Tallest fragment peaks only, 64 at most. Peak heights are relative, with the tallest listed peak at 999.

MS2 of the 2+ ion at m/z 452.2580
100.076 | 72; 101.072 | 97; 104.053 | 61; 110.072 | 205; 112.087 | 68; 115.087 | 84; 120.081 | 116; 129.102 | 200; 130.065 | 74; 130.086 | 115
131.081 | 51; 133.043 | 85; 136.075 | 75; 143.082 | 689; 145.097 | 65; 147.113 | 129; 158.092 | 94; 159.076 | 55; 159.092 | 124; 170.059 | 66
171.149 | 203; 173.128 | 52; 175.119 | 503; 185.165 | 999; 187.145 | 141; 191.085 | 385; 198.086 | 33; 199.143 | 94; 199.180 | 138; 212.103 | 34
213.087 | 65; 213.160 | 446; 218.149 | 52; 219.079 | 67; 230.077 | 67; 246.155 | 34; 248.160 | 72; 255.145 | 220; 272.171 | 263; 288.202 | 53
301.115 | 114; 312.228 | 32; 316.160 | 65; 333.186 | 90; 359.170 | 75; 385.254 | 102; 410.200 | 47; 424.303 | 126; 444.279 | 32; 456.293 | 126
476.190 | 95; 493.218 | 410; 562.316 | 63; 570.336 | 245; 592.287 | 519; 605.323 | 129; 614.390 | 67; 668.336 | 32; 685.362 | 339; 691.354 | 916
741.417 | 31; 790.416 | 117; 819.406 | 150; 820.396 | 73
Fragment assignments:
112.087 → R-NH3 immonium
131.081 → int. SA-CO
133.043 → C(cam) immonium
158.092 → y1-NH3+
159.076 → int. SA
171.149 → int. VV-CO
175.119 → y1+
185.165 → a2+
199.143 → int. VV
213.160 → b2+
246.155 → y2+
312.228 → b3+
316.160 → y3-NH3+
333.186 → y3+
476.190 → y4-NH3+
493.218 → y4+
592.287 → y5+
691.354 → y6+
790.416 → y7+
Call: LVVVC[Carbamidomethyl]SAR
Confidence: 99%
Close rivals: none
Modifications: carbamidomethylation on C5
Elemental formula: C38H70N12O11S
Monoisotopic mass: 902.5008 Da
Mass error: +0.7 ppm
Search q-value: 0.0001
Organism: Neurospora crassa

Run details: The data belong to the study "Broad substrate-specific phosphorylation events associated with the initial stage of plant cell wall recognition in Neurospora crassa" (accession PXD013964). Sample from Neurospora crassa. Digestion of the proteins employed trypsin. The spectra were recorded on Q Exactive.